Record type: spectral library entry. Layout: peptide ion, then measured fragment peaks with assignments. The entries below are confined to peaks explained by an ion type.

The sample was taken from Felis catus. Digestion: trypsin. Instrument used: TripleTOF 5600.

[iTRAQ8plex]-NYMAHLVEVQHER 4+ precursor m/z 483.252
```text
104.05 13% imm M
110.07 100% imm H
136.08 56% imm Y
175.12 47% y(1)
209.10 23% internal AH
267.11 13% internal HE
304.16 12% y(2)
305.21 47% whole tag
419.25 71% b(1)
441.22 26% y(3)
554.31 9% a(2)
569.28 14% y(4)
582.31 39% b(2)
668.34 14% y(5)
713.36 13% b(3)
784.39 32% b(4)
797.39 16% y(6)
896.47 12% y(7)
921.45 10% b(5)
1009.55 13% y(8)
1034.54 12% b(6)
```
Confidence: 99%

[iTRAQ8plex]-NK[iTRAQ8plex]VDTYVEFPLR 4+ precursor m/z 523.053
```text
136.08 100% imm Y
158.09 10% y(1)-NH3
175.12 26% y(1)
305.21 19% whole tag
385.26 11% y(3)
419.25 11% b(1)
532.33 13% y(4)
661.36 12% y(5)
760.43 8% y(6)
851.56 13% b(2)
1065.64 11% b(4)
```
Confidence: 95%

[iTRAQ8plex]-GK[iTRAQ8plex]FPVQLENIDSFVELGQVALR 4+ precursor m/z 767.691
```text
175.12 24% y(1)
186.09 14% internal GQ
197.13 7% internal PV
200.14 11% internal VQ-CO
228.14 9% internal VQ
243.14 7% internal LE
271.18 8% y(2)-NH3
285.16 8% internal GQV
288.21 10% y(2)
299.17 8% internal LGQ
305.21 11% whole tag
359.24 14% y(3)
458.30 10% y(4)
586.37 6% y(5)
643.39 100% y(6)
754.46 9% b(8)++
756.48 31% y(7)
794.54 8% b(2)
885.52 44% y(8)
913.60 7% a(3)
941.60 37% b(3)
960.05 15% b(12)-H2O++
984.60 16% y(9)
1137.73 28% b(5)
1265.79 43% b(6)
1378.86 13% b(7)
1621.95 41% b(9)
1920.07 15% b(12)-NH3
1937.07 8% b(12)
```
Confidence: 99%

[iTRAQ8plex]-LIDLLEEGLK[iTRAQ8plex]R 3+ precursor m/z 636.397
```text
175.12 25% y(1)
305.21 19% whole tag
390.30 9% a(1)
418.30 68% b(1)
455.29 7% internal IDLL
531.38 15% b(2)
646.40 71% b(3)
759.49 27% b(4)
759.52 7% y(4)-H2O
760.50 10% y(4)-NH3
777.52 15% y(4)
906.57 12% y(5)
1035.62 24% y(6)
1148.70 10% y(7)
1261.78 18% y(8)
1376.80 11% y(9)
1489.88 21% y(10)
1907.17 100% prec
```
Confidence: 99%

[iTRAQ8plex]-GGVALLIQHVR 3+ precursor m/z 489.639
```text
110.07 17% imm H
158.09 4% y(1)-NH3
175.12 27% y(1)
199.18 9% internal LL-CO
209.14 8% internal HV-CO
227.18 5% internal LL
237.14 9% internal HV
257.16 4% y(2)-NH3
266.13 5% internal QH
274.19 10% y(2)
305.21 5% whole tag
362.23 25% b(1)
391.26 9% a(2)
394.22 16% y(3)-NH3
411.24 20% y(3)
419.25 68% b(2)
518.32 78% b(3)
522.28 10% y(4)-NH3
539.30 40% y(4)
561.37 10% a(4)
588.35 3% b(9)-H2O++
589.36 100% b(4)
652.39 56% y(5)
674.44 5% a(5)
702.45 27% b(5)
765.47 36% y(6)
815.53 8% b(6)
878.55 7% y(7)
949.60 4% y(8)
```
Confidence: 99%